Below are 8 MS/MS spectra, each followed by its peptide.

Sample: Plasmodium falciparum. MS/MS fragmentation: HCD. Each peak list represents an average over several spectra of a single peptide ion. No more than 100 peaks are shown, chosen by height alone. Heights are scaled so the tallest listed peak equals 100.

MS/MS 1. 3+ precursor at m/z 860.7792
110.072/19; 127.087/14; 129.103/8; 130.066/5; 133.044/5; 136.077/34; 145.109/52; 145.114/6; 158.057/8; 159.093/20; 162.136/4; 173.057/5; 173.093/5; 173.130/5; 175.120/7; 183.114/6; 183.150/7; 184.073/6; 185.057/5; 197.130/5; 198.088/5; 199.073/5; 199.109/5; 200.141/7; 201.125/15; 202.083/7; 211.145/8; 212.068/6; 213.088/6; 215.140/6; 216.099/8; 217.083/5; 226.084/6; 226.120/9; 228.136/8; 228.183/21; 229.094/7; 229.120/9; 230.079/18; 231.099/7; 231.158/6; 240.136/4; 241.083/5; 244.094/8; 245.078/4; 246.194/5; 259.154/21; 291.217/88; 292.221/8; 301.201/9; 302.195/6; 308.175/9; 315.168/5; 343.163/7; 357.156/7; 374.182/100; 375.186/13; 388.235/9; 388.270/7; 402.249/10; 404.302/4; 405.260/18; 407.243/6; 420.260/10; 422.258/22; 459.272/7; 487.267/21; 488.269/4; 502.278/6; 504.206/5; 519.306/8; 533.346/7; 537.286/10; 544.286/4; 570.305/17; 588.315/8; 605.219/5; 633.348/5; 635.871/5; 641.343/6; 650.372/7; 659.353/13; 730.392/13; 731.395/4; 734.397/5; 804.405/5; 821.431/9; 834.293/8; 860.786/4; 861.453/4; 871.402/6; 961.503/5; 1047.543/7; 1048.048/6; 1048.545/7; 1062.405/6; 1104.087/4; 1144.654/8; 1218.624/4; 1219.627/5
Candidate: (itraq4)-NDITAAWC(cam)GFRPLISTNNNK(itraq4), very strong, 99%
Order not fixed by the main ion series: W7-R11, P12-I14
Peak labels:
y1 291.217
y2 405.260
y3 519.306
y4 633.348
y5 734.397
y6 821.431
y9 1144.654
y15(2+) 961.503
y17(2+) 1047.543
y18(2+) 1104.087
b1 259.154
b2 374.182
b3 487.267
b4 588.315
b5 659.353
b6 730.392
y2-NH3 388.235
y3-NH3 502.278
y6-NH3 804.405
b2-NH3 357.156
b4-H2O 570.305
b5-H2O 641.343
a1 231.158
a3 459.272
p(3+) 860.786
int(TA) 173.093
int(IS-CO) 173.130
int(IS-H2O) 183.114
int(PL-CO) 183.150
int(IT-H2O) 197.130
int(TN-H2O) 198.088
int(IS) 201.125
int(PL) 211.145
int(IT) 215.140
int(TN) 216.099
int(NN) 229.094
int(DI) 229.120
immonium C(cam) 133.044
immonium W 159.093
whole tag 145.109
y1 M+1 292.221
b2 M+1 375.186
b3 M+1 488.269
b6 M+1 731.395
y17(2+) M+1 1048.048
y17(2+) M+2 1048.545

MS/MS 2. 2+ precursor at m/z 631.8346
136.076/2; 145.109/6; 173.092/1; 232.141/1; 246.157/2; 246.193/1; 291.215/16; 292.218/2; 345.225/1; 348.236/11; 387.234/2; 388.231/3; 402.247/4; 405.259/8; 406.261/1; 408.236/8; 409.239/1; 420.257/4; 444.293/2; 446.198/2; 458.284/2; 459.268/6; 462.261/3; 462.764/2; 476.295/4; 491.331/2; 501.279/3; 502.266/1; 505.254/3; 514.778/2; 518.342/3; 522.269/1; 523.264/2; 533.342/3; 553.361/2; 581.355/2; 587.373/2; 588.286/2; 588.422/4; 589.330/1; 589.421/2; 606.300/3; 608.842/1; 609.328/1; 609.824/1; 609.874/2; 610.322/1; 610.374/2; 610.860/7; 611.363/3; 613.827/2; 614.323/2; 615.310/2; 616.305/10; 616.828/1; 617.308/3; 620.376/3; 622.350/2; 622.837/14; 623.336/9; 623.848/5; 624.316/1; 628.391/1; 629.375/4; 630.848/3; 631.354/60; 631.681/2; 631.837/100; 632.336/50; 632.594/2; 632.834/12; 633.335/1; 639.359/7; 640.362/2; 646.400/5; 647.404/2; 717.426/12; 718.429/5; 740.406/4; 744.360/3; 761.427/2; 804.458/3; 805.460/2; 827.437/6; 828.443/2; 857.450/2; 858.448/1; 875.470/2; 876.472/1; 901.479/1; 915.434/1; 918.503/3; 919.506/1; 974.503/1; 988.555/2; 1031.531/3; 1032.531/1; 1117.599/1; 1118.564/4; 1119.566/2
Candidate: (itraq4)-SGFSTYQGK(itraq4), very strong, 99%
Order not fixed by the main ion series: none
Peak labels:
y1 291.215
y2 348.236
y3 476.295
y4 639.359
y5 740.406
y6 827.437
y7 974.503
y8 1031.531
b1 232.141
b4 523.264
b5 624.316
b7 915.434
y3-H2O 458.284
y3-NH3 459.268
b4-H2O 505.254
b5-H2O 606.300
a3 408.236
p(2+) 631.837
immonium Y 136.076
whole tag 145.109
y1 M+1 292.218
a3 M+1 409.239
p(2+) M+1 632.336
p(2+) M+2 632.834
p(2+) M+3 633.335
y4 M+1 640.362
y6 M+1 828.443
y8 M+1 1032.531

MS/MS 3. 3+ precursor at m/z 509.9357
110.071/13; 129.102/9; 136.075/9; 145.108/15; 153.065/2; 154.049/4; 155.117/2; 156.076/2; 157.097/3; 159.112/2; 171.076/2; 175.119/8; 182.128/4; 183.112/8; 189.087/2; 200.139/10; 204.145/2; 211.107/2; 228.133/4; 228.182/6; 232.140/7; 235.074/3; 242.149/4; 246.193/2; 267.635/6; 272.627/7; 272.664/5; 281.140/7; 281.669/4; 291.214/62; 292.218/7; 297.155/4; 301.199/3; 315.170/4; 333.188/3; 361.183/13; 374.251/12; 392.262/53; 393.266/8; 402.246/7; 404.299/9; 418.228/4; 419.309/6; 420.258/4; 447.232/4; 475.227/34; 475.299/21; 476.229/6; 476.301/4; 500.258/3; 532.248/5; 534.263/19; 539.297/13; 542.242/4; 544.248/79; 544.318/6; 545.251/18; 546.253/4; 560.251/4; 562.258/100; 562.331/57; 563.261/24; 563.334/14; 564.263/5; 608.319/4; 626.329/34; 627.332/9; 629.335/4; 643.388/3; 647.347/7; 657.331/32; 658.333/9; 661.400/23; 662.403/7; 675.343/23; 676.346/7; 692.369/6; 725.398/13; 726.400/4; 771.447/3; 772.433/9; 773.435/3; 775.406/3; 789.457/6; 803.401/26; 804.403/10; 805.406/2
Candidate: (itraq4)-SENSIQVSM(ox)TK(itraq4), very strong, 99%
Order not fixed by the main ion series: none
Peak labels:
y1 291.214
y2 392.262
y3 539.297
y4 626.329
y5 725.398
b1 232.140
b2 361.183
b3 475.227
b4 562.258
b5 675.343
b6 803.401
y2-H2O 374.251
y3-CH4SO 475.299
y4-CH4SO 562.331
y4-H2O 608.319
y5-CH4SO 661.400
y6-CH4SO 789.457
y6-H2O(2+) 418.228
b4-H2O 544.248
b5-H2O 657.331
a1 204.145
a2 333.188
a3 447.232
a4 534.263
a5 647.347
a6 775.406
int(QV-CO) 200.139
int(QV) 228.133
int(SM(ox)) 235.074
int(IQ) 242.149
int(NSI-H2O) 297.155
int(NSI) 315.170
whole tag 145.108
y1 M+1 292.218
y2 M+1 393.266
b3 M+1 476.229
y3-CH4SO M+1 476.301
b4-H2O M+1 545.251
b4-H2O M+2 546.253
b4 M+1 563.261
y4-CH4SO M+1 563.334
b4 M+2 564.263
y4 M+1 627.332
b5-H2O M+1 658.333
y5-CH4SO M+1 662.403
b5 M+1 676.346
y5 M+1 726.400
b6 M+1 804.403
b6 M+2 805.406

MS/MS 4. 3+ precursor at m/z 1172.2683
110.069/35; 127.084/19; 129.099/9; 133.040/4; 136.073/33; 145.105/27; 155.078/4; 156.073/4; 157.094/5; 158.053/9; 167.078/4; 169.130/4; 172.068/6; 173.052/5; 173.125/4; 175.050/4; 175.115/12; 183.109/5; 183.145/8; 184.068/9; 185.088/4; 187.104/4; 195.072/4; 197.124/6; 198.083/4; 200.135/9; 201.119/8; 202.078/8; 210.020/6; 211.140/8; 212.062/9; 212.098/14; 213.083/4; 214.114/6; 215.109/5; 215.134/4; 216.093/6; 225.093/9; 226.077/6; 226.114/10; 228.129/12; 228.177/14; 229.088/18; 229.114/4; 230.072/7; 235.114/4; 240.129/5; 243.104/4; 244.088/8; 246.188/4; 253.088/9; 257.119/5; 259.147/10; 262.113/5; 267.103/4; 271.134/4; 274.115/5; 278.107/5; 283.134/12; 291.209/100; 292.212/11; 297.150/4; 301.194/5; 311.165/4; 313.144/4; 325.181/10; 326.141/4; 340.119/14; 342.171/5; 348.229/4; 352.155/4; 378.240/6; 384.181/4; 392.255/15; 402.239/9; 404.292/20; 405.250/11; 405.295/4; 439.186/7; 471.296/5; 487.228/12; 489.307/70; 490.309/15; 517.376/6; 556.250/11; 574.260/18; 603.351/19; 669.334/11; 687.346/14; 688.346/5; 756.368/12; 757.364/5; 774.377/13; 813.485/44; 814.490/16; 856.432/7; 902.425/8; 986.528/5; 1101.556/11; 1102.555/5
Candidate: (itraq4)-NNNSISVLDYTVSHDVTLDENNIPLNPTK(itraq4), strong, 90%
Order not fixed by the main ion series: V7-L8, Y10-D15, V16-I23, P24-L25
Peak labels:
y1 291.209
y2 392.255
y3 489.307
y4 603.351
y6 813.485
b1 259.147
b3 487.228
b4 574.260
b5 687.346
b6 774.377
b8 986.528
b9 1101.556
b15(2+) 902.425
y3-H2O 471.296
b4-H2O 556.250
b5-H2O 669.334
b6-H2O 756.368
b7-NH3 856.432
int(SI-CO) 173.125
int(SI-H2O) 183.109
int(IP-CO) 183.145
int(NS-H2O) 184.068
int(SV) 187.104
int(TL-H2O) 197.124
int(NI-CO) 200.135
int(SI) 201.119
int(NS) 202.078
int(IP) 211.140
int(NP) 212.098
int(TL) 215.134
int(EN-CO) 216.093
int(SH) 225.093
int(EN-H2O) 226.077
int(NI) 228.129
int(NN) 229.088
int(LD) 229.114
int(EN) 244.088
int(HD) 253.088
int(NPT) 313.144
int(NIP) 325.181
int(SHD) 340.119
int(NNI) 342.171
int(HDV) 352.155
int(VSHD) 439.186
immonium H 110.069
immonium Y 136.073
whole tag 145.105
y1 M+1 292.212
y3 M+1 490.309
b5 M+1 688.346
b6-H2O M+1 757.364
y6 M+1 814.490
b9 M+1 1102.555

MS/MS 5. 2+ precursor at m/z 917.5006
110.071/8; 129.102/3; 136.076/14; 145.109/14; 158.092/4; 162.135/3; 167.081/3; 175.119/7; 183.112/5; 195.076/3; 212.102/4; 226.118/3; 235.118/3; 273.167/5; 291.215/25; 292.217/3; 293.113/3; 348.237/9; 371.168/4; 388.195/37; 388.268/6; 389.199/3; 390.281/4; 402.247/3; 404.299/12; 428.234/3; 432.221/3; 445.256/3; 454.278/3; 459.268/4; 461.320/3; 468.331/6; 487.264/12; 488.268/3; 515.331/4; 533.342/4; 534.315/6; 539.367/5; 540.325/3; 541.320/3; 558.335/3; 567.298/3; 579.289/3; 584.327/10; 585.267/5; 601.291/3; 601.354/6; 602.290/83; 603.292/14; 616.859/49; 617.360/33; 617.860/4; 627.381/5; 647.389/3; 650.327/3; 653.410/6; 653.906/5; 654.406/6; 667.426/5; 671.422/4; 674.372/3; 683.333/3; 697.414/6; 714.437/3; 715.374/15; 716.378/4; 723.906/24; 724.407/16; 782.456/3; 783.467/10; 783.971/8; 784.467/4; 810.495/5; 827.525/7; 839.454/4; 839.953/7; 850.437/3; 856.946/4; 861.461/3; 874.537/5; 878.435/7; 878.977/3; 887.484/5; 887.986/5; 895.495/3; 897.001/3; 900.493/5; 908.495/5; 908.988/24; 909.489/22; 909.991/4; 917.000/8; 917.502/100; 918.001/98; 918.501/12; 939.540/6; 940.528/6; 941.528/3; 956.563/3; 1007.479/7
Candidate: (itraq4)-QDVDLYEILGVNRR, very strong, 99%
Order not fixed by the main ion series: G10-R13
Peak labels:
y1 175.119
y5 601.354
y6 714.437
y7 827.525
y8 956.563
y10(2+) 616.859
y11(2+) 674.372
y12(2+) 723.906
b1 273.167
b2 388.195
b3 487.264
b4 602.290
b5 715.374
b6 878.435
b7 1007.479
y1-NH3 158.092
y3-NH3 428.234
y5-NH3 584.327
y6-NH3 697.414
y7-NH3 810.495
y8-NH3 939.540
b2-NH3 371.168
b4-NH3 585.267
a3 459.268
a6 850.437
p-H2O(2+) 908.495
p-NH3(2+) 908.988
p(2+) 917.502
int(YE) 293.113
immonium Y 136.076
whole tag 145.109
b2 M+1 389.199
b3 M+1 488.268
b4 M+1 603.292
y10(2+) M+1 617.360
y10(2+) M+2 617.860
b5 M+1 716.378
y12(2+) M+1 724.407
p-NH3(2+) M+1 909.489
p-NH3(2+) M+2 909.991
p(2+) M+1 918.001
p(2+) M+2 918.501
y8-NH3 M+1 940.528
y8-NH3 M+2 941.528

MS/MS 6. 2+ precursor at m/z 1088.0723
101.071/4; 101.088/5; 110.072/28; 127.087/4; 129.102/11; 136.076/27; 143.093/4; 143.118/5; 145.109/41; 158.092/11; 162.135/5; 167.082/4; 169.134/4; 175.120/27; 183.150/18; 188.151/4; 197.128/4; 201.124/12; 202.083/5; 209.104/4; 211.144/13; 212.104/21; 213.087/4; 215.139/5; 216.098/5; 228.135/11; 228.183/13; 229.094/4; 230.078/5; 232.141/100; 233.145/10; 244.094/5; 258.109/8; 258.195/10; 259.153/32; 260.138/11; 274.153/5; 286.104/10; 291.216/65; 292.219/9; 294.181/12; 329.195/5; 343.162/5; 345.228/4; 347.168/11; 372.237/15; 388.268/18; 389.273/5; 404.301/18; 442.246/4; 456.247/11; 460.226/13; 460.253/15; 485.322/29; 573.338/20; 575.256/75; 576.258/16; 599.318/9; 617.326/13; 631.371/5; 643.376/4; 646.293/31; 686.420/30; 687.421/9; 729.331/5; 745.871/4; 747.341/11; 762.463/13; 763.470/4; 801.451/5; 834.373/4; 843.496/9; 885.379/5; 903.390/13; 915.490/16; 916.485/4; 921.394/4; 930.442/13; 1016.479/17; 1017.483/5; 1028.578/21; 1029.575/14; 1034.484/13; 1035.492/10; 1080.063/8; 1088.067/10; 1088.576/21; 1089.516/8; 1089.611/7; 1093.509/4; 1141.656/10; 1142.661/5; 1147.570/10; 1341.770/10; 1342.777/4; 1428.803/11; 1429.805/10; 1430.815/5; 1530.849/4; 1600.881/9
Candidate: (itraq4)-NSNDATSSLILNDIIIDGR, very strong, 99%
Order not fixed by the main ion series: S2-N3
Peak labels:
y1 175.120
y2 232.141
y3 347.168
y4 460.253
y5 573.338
y6 686.420
y7 801.451
y8 915.490
y9 1028.578
y10 1141.656
y12 1341.770
y13 1428.803
y15 1600.881
b1 259.153
b3 460.226
b4 575.256
b5 646.293
b6 747.341
b7 834.373
b8 921.394
b9 1034.484
b10 1147.570
y1-NH3 158.092
y4-H2O 442.246
b6-H2O 729.331
b8-H2O 903.390
b9-H2O 1016.479
p(2+) 1088.067
int(SL) 201.124
int(SN) 202.083
int(LN) 228.135
int(ND) 230.078
int(LND) 343.162
int(ILND) 456.247
whole tag 145.109
y2 M+1 233.145
b4 M+1 576.258
y6 M+1 687.421
y8 M+1 916.485
b9-H2O M+1 1017.483
y9 M+1 1029.575
b9 M+1 1035.492
p(2+) M+1 1088.576
y10 M+1 1142.661
y12 M+1 1342.777
y13 M+1 1429.805
y13 M+2 1430.815

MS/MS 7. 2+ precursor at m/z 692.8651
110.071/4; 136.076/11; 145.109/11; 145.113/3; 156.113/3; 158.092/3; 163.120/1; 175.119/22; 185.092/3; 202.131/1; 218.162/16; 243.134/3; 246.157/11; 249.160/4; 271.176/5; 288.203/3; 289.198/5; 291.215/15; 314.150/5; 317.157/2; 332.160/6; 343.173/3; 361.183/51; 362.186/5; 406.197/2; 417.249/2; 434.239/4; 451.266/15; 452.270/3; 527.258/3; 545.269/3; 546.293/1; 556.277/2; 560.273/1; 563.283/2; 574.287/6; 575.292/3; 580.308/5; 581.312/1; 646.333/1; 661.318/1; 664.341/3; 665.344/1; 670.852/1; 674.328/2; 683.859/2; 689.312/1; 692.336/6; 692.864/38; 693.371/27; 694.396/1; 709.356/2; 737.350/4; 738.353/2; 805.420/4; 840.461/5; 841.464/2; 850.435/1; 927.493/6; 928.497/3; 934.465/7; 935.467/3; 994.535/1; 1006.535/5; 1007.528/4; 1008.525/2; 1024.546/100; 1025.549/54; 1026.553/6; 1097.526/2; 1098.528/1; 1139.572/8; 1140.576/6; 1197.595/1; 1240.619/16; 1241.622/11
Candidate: (itraq4)-TDPSFLEYIR, very strong, 99%
Order not fixed by the main ion series: F5-L6
Peak labels:
y1 175.119
y2 288.203
y3 451.266
y4 580.308
y6 840.461
y7 927.493
y8 1024.546
y9 1139.572
b1 246.157
b2 361.183
b4 545.269
b6 805.420
b7 934.465
b8 1097.526
y1-NH3 158.092
y2-NH3 271.176
y3-NH3 434.239
y4-NH3 563.283
y8-H2O 1006.535
b2-H2O 343.173
b4-H2O 527.258
b5-H2O 674.328
a1 218.162
p-H2O(2+) 683.859
p(2+) 692.864
int(PS) 185.092
int(LE) 243.134
int(PSF-H2O) 314.150
int(PSF) 332.160
int(LEY) 406.197
int(PSFLE) 574.287
int(PSFLEY) 737.350
immonium Y 136.076
whole tag 145.109
b2 M+1 362.186
y3 M+1 452.270
int(PSFLE) M+1 575.292
y4 M+1 581.312
p(2+) M+1 693.371
int(PSFLEY) M+1 738.353
y6 M+1 841.464
y7 M+1 928.497
b7 M+1 935.467
y8-H2O M+1 1007.528
y8-H2O M+2 1008.525
y8 M+1 1025.549
y8 M+2 1026.553
b8 M+1 1098.528
y9 M+1 1140.576

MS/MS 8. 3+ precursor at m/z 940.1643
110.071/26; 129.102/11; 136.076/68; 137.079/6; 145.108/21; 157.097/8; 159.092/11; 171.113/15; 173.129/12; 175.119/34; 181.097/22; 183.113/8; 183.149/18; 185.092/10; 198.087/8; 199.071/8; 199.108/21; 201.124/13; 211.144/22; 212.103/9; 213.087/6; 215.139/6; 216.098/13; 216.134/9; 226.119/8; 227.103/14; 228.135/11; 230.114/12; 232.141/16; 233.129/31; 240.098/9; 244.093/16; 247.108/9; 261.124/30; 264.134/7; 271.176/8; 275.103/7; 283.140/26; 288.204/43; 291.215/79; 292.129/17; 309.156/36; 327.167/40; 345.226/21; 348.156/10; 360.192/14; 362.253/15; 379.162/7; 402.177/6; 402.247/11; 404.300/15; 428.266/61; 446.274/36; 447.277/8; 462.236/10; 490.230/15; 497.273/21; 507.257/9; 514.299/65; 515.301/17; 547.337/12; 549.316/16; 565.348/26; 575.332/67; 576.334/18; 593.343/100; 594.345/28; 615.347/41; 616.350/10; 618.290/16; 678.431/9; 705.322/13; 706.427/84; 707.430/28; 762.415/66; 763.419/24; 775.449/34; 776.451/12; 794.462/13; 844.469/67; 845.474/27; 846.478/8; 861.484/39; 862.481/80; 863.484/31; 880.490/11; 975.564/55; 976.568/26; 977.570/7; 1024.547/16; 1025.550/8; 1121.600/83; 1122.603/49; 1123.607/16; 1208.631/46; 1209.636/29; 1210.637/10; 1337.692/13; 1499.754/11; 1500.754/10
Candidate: (itraq4)-SITFISSIPTQYQSPYVFTPEIR, very strong, 99%
Order not fixed by the main ion series: I8-Q11, Y12-Q13, P20-E21
Peak labels:
y1 175.119
y2 288.204
y4 514.299
y5 615.347
y6 762.415
y7 861.484
y8 1024.547
y9 1121.600
y10 1208.631
y12 1499.754
b1 232.141
b2 345.226
b3 446.274
b4 593.343
b5 706.427
b7 880.490
y2-NH3 271.176
y4-NH3 497.273
b3-H2O 428.266
b4-H2O 575.332
b6-H2O 775.449
b7-H2O 862.481
b8-H2O 975.564
a4 565.348
a5 678.431
int(SP-CO) 157.097
int(PT-CO) 171.113
int(IS-CO) 173.129
int(PT-H2O) 181.097
int(IS-H2O) 183.113
int(IP-CO) 183.149
int(SP) 185.092
int(QS-H2O) 198.087
int(PT) 199.108
int(IS) 201.124
int(IP) 211.144
int(TQ-H2O) 212.103
int(IT) 215.139
int(QS) 216.098
int(PE) 227.103
int(TQ) 230.114
int(PY-CO) 233.129
int(PY) 261.124
int(QY-CO) 264.134
int(QY) 292.129
int(PTQ-H2O) 309.156
int(PTQ) 327.167
int(SPY) 348.156
int(PYV) 360.192
int(YQS) 379.162
int(PTQY) 490.230
int(PYVF) 507.257
int(PTQYQ) 618.290
int(PTQYQS) 705.322
immonium Y 136.076
whole tag 145.108
immonium Y M+1 137.079
b3 M+1 447.277
y4 M+1 515.301
b4-H2O M+1 576.334
b4 M+1 594.345
y5 M+1 616.350
b5 M+1 707.430
y6 M+1 763.419
b6-H2O M+1 776.451
b7-H2O M+1 863.484
b8-H2O M+1 976.568
b8-H2O M+2 977.570
y8 M+1 1025.550
y9 M+1 1122.603
y9 M+2 1123.607
y10 M+1 1209.636
y10 M+2 1210.637
y12 M+1 1500.754